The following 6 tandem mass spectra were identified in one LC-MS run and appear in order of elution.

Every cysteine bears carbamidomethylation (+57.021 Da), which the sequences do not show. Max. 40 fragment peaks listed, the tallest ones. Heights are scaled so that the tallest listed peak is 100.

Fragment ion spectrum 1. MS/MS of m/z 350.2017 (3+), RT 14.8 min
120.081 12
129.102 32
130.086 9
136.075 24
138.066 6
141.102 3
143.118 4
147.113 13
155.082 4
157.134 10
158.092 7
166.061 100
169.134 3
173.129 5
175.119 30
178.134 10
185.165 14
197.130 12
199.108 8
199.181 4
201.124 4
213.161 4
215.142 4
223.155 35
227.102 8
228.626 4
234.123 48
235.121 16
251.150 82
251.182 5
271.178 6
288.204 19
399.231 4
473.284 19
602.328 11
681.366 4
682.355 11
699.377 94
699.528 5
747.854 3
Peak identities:
175.119,y1 +R
288.204,y2 +L
473.284,y4 +GQ
602.328,y5 +E
699.377,y6 +P
213.161,b2 +VI
158.092,y1-NH3
271.178,y2-NH3
399.231,y3-NH3
681.366,y6-H2O
682.355,y6-NH3
185.165,a2
Best match: VIHPEGQLR [95%]
Modified residues: none
Calculated mass: 1047.5825 Da
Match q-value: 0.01
Residues the ladder does not order: V1-I2, G6-Q7

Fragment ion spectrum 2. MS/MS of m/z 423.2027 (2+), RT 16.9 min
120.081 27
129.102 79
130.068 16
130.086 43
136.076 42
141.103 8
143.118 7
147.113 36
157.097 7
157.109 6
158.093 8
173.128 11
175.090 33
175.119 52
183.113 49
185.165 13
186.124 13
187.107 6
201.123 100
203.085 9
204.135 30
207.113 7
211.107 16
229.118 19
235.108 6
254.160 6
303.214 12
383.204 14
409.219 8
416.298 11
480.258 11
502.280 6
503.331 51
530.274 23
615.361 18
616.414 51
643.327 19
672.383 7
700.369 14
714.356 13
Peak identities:
175.119,y1 +R
409.219,y3 +YA
480.258,y4 +A
643.327,y5 +Y
714.356,y6 +A
203.085,b2 +MA
157.109,y1-H2O
158.093,y1-NH3
175.090,a2
136.076,imm Y
Best match: MAYAYAR [85%] or another sequence or form [15%]
Modified residues: none
Calculated mass: 844.3902 Da
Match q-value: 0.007
Residues the ladder does not order: Y5-A6

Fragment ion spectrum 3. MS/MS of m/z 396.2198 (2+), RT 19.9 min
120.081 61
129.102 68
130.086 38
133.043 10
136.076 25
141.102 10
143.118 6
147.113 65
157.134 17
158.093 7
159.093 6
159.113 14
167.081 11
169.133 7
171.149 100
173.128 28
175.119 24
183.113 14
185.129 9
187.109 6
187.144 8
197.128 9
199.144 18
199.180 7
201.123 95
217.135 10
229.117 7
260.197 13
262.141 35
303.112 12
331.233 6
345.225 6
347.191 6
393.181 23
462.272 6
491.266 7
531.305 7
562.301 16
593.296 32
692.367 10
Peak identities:
147.113,y1 +K
262.141,y2 +D
393.181,y3 +M
593.296,y5 +SL
692.367,y6 +V
199.144,b2 +VV
129.102,y1-H2O
130.086,y1-NH3
171.149,a2
Best match: VVSLMDK [85%] or another sequence or form [15%]
Modified residues: none
Calculated mass: 790.4259 Da
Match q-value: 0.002
Residues the ladder does not order: S3-L4

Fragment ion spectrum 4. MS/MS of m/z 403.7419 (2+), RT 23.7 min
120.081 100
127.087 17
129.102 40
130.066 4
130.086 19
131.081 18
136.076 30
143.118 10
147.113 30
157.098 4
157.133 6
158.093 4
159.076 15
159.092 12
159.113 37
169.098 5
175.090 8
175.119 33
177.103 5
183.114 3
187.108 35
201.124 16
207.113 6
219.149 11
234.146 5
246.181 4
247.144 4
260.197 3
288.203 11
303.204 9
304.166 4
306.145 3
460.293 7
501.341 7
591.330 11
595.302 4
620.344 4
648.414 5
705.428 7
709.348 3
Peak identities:
147.113,y1 +K
246.181,y2 +V
303.204,y3 +G
501.341,y5 +VV
648.414,y6 +F
705.428,y7 +G
159.076,b2 +TG
306.145,b3 +F
129.102,y1-H2O
130.086,y1-NH3
131.081,a2
304.166,internal-GFV
120.081,imm F
Best match: TGFVVGVK [90%]
Modified residues: none
Calculated mass: 805.4698 Da
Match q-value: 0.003
Residues the ladder does not order: none

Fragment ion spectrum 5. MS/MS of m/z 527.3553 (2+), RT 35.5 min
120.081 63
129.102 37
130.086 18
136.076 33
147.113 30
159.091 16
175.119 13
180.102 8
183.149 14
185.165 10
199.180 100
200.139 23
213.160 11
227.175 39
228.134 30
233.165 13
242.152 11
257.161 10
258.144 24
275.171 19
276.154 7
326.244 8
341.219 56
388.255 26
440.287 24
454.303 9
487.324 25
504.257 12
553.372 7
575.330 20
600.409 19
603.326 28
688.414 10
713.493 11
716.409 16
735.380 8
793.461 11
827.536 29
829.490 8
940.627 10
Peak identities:
147.113,y1 +K
275.171,y2 +Q
388.255,y3 +I
487.324,y4 +V
600.409,y5 +I
713.493,y6 +L
827.536,y7 +N
940.627,y8 +L
227.175,b2 +IL
341.219,b3 +N
454.303,b4 +L
129.102,y1-H2O
130.086,y1-NH3
257.161,y2-H2O
258.144,y2-NH3
199.180,a2
185.165,internal-IV-CO
200.139,internal-LN-CO
213.160,internal-IV
228.134,internal-LN
242.152,internal-IQ
326.244,internal-LIV
440.287,internal-NLIV
Best match: ILNLIVIQK [99%]
Modified residues: none
Calculated mass: 1052.6958 Da
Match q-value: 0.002
Residues the ladder does not order: none

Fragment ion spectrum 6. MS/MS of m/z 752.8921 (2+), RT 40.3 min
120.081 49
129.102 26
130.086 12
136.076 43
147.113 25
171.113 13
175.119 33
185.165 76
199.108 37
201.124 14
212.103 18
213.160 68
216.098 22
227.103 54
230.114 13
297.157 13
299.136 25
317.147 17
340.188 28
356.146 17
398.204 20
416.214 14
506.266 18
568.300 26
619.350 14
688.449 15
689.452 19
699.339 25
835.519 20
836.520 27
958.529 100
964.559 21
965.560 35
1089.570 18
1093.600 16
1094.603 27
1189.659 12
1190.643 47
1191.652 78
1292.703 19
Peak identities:
147.113,y1 +K
506.266,y4 +DMI
619.350,y5 +I
958.529,y8 +PEI
1089.570,y9 +M
416.214,b4
129.102,y1-H2O
130.086,y1-NH3
297.157,b3-H2O
398.204,b4-H2O
299.136,internal-SQT-H2O
317.147,internal-SQT
340.188,internal-PEI
568.300,internal-PEIID
699.339,internal-PEIIDM
Best match: VSQTMPEIIDMIK [90%]
Modified residues: none
Calculated mass: 1503.7677 Da
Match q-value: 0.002
Residues the ladder does not order: V1-T4, P6-I8, D10-I12

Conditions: The digest was prepared with trypsin. Peptides were fragmented with HCD and the spectra were recorded on Q Exactive HF.